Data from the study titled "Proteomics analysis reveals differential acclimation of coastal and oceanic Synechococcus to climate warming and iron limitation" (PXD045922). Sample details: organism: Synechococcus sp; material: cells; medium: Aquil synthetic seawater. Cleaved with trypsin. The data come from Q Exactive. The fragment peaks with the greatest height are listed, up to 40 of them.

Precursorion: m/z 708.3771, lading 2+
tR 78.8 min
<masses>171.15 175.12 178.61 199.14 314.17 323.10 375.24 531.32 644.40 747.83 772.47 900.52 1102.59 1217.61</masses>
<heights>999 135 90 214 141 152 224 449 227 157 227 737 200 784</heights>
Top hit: VVDSDGAQLGVISR [99%]
Mods: none; Elemental formula: C59H102N18O22; Error: -1.4 ppm
What each peak is:
175.12 y1
375.24 y3
531.32 y5
644.40 y6
772.47 y7
900.52 y9
1102.59 y11
1217.61 y12
199.14 b2
314.17 b3
171.15 a2